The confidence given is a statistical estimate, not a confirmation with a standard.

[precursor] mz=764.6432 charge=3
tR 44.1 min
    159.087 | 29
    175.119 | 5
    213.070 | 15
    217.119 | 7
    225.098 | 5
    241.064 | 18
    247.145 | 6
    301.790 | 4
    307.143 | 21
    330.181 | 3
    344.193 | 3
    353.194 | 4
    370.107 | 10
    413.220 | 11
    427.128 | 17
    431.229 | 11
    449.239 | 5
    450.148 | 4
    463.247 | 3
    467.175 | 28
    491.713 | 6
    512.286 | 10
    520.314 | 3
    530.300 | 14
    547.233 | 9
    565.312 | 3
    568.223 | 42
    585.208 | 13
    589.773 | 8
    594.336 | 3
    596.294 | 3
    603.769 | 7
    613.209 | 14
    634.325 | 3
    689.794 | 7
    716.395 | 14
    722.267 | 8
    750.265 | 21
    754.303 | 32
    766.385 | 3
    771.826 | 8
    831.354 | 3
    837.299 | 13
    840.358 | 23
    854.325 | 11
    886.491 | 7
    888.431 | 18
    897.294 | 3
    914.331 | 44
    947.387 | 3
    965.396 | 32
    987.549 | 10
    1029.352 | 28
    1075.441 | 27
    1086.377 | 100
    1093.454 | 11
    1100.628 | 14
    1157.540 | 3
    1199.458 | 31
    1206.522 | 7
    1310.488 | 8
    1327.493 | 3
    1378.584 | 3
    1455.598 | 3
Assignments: {"213.070": "a2", "225.098": "HS internal", "241.064": "b2", "307.143": "y2", "344.193": "SKQ internal", "353.194": "HSK internal", "370.107": "b3", "427.128": "b4", "450.148": "y3-NH3", "467.175": "y3", "547.233": "b9++", "568.223": "y4", "585.208": "a5", "603.769": "b10++", "613.209": "b5", "689.794": "b12++", "722.267": "a6", "750.265": "b6", "754.303": "y5", "771.826": "y12++", "831.354": "y13-H2O++", "837.299": "b7", "840.358": "y13++", "854.325": "b14-NH3++", "897.294": "y6-NH3", "914.331": "y6", "947.387": "b8-H2O", "965.396": "b8", "1029.352": "y7", "1075.441": "b9-H2O", "1086.377": "y8", "1093.454": "b9", "1199.458": "y9", "1206.522": "b10", "1310.488": "y10-NH3", "1378.584": "b12", "1455.598": "y11"}
Candidates: {"C(pyrocam)PEGWHSKQLGDC(cam)WTC(cam)C(cam)K": "more likely than not"}

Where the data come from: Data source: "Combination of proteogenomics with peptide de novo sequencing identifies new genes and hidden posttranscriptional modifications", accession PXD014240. The sample analysed here came from Sordaria macrospora. Experimental condition: strain: R19027 (wild type); genotype: wild type; genome: PRJNA391581; material: mycelium; time: 7 days; medium: BMM liquid medium; method: trypsin digestion, pH 8. The peptides result from digestion with trypsin.